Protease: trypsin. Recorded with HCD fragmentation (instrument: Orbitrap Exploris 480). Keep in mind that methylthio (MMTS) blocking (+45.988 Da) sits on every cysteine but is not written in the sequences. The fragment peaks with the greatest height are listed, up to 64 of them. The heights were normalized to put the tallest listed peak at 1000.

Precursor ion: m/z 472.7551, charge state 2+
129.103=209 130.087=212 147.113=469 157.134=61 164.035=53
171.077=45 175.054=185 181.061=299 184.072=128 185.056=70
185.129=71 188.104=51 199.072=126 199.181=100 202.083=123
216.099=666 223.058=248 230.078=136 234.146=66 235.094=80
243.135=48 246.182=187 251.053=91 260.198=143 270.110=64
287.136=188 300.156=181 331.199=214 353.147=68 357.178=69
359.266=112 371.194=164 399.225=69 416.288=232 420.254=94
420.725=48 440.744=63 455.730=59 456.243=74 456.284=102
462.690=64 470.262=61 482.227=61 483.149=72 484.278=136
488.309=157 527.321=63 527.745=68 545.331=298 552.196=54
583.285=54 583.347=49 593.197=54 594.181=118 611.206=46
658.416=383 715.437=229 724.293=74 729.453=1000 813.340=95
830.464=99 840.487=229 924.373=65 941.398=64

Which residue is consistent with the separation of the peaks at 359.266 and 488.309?
gap=129.043; residue=glutamate (E); residue mass=129.043

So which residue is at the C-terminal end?
Lysine, written K.

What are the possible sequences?
NDGGLEVIK - 0.98

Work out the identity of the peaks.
{"y1": 147.113, "y2": 260.198, "y3": 359.266, "y4": 488.309, "y6": 658.416, "y7": 715.437, "y8": 830.464, "b2": 230.078, "y1-18": 129.103, "y1-17": 130.087, "a2": 202.083, "internal-GLE": 300.156, "internal-GGLE": 357.178, "internal-GLEV": 399.225}

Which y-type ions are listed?
y1, y2, y3, y4, y6, y7 and y8.

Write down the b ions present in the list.
b2.

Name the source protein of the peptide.
Glutamine synthetase cytosolic isozyme 1-3 (GLN1-3, Q9LVI8), residues 259 to 267.

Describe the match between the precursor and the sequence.
Calculation gives m/z 472.7560, hence an error of -1.9 ppm.